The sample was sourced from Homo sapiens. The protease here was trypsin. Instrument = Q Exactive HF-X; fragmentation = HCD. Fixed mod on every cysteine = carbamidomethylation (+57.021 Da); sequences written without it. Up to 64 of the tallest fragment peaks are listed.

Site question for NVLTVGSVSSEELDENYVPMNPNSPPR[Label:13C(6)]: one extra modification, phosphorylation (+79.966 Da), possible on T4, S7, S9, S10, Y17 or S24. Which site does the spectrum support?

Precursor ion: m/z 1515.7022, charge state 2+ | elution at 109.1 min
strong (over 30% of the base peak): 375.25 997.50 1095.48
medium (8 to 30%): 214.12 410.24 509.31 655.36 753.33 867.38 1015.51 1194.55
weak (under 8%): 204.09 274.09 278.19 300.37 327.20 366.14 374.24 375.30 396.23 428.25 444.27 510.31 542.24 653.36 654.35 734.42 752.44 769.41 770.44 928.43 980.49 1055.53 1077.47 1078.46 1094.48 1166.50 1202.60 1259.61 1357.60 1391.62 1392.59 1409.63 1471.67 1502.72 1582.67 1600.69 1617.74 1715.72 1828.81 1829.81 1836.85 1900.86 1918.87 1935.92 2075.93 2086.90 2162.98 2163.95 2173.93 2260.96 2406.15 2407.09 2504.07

The modification resides on S24; written in full, NVLTVGSVSSEELDENYVPMNPNS[Phospho]PPR[Label:13C(6)]. The signal assigned to y6 at 753.33, y9 at 1095.48 and y10 at 1194.55 is compatible with S24 and not with Y17. Putting the modification on S24 matches y6 at 753.33, y9 at 1095.48 and y10 at 1194.55; putting it on S10 does not. The assignment to S24 agrees with y6 at 753.33, y9 at 1095.48 and y10 at 1194.55, while the assignment to S9 does not.

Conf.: near certain
Annotation: y9 at 1095.48; y3 at 375.25; y9-H3PO4 at 997.50; y6 at 753.33; y6-H3PO4 at 655.36; b5-H2O at 509.31; y10 at 1194.55; b2 at 214.12; b4-H2O at 410.24; y7 at 867.38; b8-H2O at 752.44; y19-H3PO4 at 2162.98; y19 at 2260.96; b3 at 327.20; y12 at 1471.67; y14 at 1715.72; b4 at 428.25; b7-H2O at 653.36; y11 at 1357.60; y2 at 278.19; y7-H3PO4 at 769.41; y14-H3PO4 at 1617.74; y9-NH3 at 1078.46; y13-H2O at 1582.67; y9-H2O at 1077.47; y15 isotope at 1829.81; b17 at 1836.85; y13 at 1600.69; b7-NH3 at 654.35; y22 at 2504.07; y4 at 542.24; y13-H3PO4 at 1502.72; y15 at 1828.81; b18 at 1935.92; b8 at 770.44; y18 at 2173.93; y18-H3PO4 at 2075.93; b18-NH3 at 1918.87; y17 at 2086.90; b11-H2O at 1055.53; y4-H3PO4 at 444.27; b12 at 1202.60